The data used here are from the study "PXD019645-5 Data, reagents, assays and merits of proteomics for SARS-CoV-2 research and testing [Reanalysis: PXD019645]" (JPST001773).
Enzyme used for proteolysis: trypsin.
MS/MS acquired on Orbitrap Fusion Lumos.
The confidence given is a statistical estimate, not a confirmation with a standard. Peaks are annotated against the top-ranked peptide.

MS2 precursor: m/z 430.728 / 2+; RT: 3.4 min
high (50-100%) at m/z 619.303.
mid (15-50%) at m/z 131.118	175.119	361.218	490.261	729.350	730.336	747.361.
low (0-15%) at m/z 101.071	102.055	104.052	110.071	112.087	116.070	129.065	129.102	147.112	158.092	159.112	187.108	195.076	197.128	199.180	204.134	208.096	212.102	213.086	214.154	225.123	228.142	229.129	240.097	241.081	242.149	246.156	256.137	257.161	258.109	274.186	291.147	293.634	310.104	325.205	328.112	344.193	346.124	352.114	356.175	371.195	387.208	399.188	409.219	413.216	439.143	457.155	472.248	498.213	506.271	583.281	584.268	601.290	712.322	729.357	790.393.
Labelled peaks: {"175.119": "y1 +R", "274.186": "y2 +V", "361.218": "y3 +S", "490.261": "y4 +E", "619.303": "y5 +E", "747.361": "y6 +Q", "242.149": "b2 +LQ", "371.195": "b3 +E", "158.092": "y1-NH3", "257.161": "y2-NH3", "344.193": "y3-NH3", "472.248": "y4-H2O", "601.290": "y5-H2O", "729.350": "y6-H2O", "730.336": "y6-NH3", "225.123": "b2-NH3", "214.154": "a2", "159.112": "int. SV-CO", "187.108": "int. SV", "240.097": "int. QE-H2O", "258.109": "int. QE", "328.112": "int. EES-H2O", "346.124": "int. EES", "101.071": "immonium Q", "102.055": "immonium E", "112.087": "immonium R-NH3"}
Interpretation: LQEESVR [high]
Share of listed intensity explained: 76% | Cleavages seen: 6 of 6 | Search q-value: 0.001 | Order not fixed by the main ion series: none